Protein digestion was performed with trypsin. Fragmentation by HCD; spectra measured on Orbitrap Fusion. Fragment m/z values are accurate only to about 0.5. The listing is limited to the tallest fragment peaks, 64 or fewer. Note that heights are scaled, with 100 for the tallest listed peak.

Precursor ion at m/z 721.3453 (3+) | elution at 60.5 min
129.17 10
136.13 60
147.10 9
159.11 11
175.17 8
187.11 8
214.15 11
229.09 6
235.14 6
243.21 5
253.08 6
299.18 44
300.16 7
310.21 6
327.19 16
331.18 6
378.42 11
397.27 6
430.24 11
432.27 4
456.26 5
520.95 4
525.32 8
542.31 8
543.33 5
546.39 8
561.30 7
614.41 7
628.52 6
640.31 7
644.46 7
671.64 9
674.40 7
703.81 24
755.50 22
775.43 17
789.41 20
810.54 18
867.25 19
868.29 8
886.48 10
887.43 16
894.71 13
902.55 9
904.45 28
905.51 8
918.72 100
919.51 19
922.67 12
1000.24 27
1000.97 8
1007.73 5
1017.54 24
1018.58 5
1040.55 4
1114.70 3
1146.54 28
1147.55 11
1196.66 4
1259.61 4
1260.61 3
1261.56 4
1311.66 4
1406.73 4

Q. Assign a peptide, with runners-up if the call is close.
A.
- YYCLNVPLRDGIDDQSYK	firm

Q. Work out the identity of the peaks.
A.
129.17 y_1-H2O
136.13 imm Y
147.10 y_1
299.18 a_2
310.21 y_2
327.19 b_2
378.42 y_6^2
397.27 y_3
430.24 b_3
520.95 y_9^2
525.32 y_4
703.81 y_12^2
755.50 y_6
810.54 y_14^2 or b_14-H2O^2
867.25 y_15^2
918.72 y_16^2
1000.24 y_17^2
1040.55 y_9
1196.66 y_10
1406.73 y_12

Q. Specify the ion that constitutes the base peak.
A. m/z 918.72: y_16^2, the last 16 residues (CLNVPLRDGIDDQSYK), charge 2+.

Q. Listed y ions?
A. y1, y2, y3, y4, y6, y9, y10, y12, y15, y16 and y17.

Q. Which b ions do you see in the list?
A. b2 and b3.

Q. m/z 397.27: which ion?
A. The peak at m/z 397.27 is assigned to y_3, which represents the last 3 residues (SYK), charge 1+.